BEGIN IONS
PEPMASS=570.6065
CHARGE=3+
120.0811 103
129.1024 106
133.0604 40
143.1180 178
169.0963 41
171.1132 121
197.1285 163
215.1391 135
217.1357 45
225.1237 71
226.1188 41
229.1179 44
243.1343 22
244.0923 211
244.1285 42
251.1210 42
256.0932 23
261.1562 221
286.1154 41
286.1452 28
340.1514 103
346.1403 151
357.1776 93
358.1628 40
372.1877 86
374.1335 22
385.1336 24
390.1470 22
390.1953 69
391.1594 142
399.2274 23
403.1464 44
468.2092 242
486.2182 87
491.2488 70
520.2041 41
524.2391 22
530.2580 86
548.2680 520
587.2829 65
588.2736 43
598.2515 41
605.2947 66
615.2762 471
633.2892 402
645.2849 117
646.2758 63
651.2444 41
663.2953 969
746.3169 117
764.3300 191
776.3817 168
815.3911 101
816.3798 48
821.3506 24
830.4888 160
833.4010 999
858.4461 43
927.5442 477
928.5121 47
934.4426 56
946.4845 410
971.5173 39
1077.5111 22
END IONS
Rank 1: EIDQFMLGLDGTENK (0.99)
PTMs: none
Molecular formula: C73H116N18O27S
Monoisotopic mass: 1708.7978 Da
Matched intensity: 79%
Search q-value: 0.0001
Neutral mass: 1708.798 Da
Order not fixed by the main ion series: E1-I2, N14-K15
Peak identities: y8 833.4010, y6 663.2953, y5 548.2680, b5-H2O 615.2762, y9 946.4845, b5 633.2892, b4-H2O 468.2092, y2 261.1562, int(DQ) 244.0923, b6 764.3300, int(LG-CO) 143.1180, y7 776.3817, int(DQF) 391.1594, a2 215.1391, int(LG) 171.1132, b6-H2O 746.3169, y6-H2O 645.2849, y1-H2O 129.1024, b3-H2O 340.1514, imm. F 120.0811, y8-H2O 815.3911, int(IDQ) 357.1776, b4 486.2182, y3-H2O 372.1877, y5-H2O 530.2580, b2-H2O 225.1237, y4 491.2488, y3 390.1953, a5 605.2947, b8 934.4426, y8-NH3 816.3798, int(DGTE) 403.1464, int(ID) 229.1179, y2-NH3 244.1285, b3 358.1628, int(LGLD) 399.2274, b2 243.1343

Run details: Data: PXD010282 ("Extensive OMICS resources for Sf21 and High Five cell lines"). Species in the dataset: Spodoptera frugiperda and Trichoplusia ni. Sample details: strain: High Five; material: cells; extract: tryptic peptides, high pH reversed-phase prefractionated; method: MaxQuant Andromeda peak list, HCD FTMS. Digestion of the proteins employed trypsin. Where isotope peaks gave a fragment's charge, it was converted to its singly charged m/z.